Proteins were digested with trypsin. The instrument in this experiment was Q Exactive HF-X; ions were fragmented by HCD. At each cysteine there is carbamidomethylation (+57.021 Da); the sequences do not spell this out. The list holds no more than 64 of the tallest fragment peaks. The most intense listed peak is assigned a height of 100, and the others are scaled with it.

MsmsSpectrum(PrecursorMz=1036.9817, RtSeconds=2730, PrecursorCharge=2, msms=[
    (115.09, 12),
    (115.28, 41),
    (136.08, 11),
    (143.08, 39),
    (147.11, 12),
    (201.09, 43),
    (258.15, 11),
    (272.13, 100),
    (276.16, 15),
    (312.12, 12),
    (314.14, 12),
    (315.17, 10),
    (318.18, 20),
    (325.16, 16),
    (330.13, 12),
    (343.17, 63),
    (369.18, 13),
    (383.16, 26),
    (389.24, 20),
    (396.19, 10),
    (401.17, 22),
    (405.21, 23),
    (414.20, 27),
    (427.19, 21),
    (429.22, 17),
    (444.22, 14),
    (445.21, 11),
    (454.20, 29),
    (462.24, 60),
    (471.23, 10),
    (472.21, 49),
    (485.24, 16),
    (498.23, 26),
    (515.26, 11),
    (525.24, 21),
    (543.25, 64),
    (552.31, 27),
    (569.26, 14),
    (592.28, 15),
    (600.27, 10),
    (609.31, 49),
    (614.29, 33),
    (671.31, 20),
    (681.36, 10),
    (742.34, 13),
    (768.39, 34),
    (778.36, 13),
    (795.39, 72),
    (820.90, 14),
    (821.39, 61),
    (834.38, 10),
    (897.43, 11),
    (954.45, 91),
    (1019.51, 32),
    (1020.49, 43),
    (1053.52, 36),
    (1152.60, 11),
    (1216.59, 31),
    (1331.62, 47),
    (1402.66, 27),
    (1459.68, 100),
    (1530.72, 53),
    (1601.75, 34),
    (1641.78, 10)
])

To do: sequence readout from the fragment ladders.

A precursor at m/z 1036.9817 with charge 2+ means a neutral mass of 2071.949 Da.

y ladder, starting at 19.018 for water plus a proton, read from the C-terminus:
y1 147.11: +128.09 = K
y2 276.16: +129.05 = E
y3 389.24: +113.08 = L/I
y4 552.31: +163.07 = Y
y5 681.36: +129.05 = E
y6 768.39: +87.03 = S
y7 897.43: +129.04 = E
y8 954.45: +57.02 = G
y9 1053.52: +99.07 = V
y10 1216.59: +163.07 = Y
y11 1331.62: +115.03 = D
y12 1402.66: +71.04 = A
y13 1459.68: +57.02 = G
y14 1530.72: +71.04 = A
y15 1601.75: +71.03 = A
From the final y ion to the whole peptide (MH+): 471.21 = unidentified residues

b ladder, starting at 1.007 for a proton, read from the N-terminus:
b2 143.08: +142.07 = a gap consistent with A + A
b3 272.13: +129.05 = E
b4 343.17: +71.04 = A
b5 472.21: +129.04 = E
b6 543.25: +71.04 = A
b7 614.29: +71.04 = A
b8 671.31: +57.02 = G
b9 742.34: +71.03 = A

That gives {142.07}EAEAAGADYVGESEYLEK; these steps do not settle the rest. L is written for L/I.

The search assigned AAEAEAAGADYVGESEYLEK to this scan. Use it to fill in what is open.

142.07 Da is AA, whose residues add up to 142.074.
Calculated mass 2071.922 Da; observed 2071.949 Da.

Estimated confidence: 0.99
Matched peaks: [(147.11, "y1"), (276.16, "y2"), (389.24, "y3"), (552.31, "y4"), (681.36, "y5"), (768.39, "y6"), (897.43, "y7"), (954.45, "y8"), (1053.52, "y9"), (1216.59, "y10"), (1331.62, "y11"), (1402.66, "y12"), (1459.68, "y13"), (1530.72, "y14"), (1601.75, "y15"), (143.08, "b2"), (272.13, "b3"), (343.17, "b4"), (472.21, "b5"), (543.25, "b6"), (614.29, "b7"), (671.31, "b8"), (742.34, "b9"), (258.15, "y2-H2O"), (325.16, "b4-H2O"), (454.20, "b5-H2O"), (525.24, "b6-H2O"), (115.09, "a2"), (315.17, "a4"), (515.26, "a6"), (201.09, "internal AE"), (312.12, "internal EAE-H2O"), (330.13, "internal EAE"), (401.17, "internal AEAE"), (136.08, "imm Y")]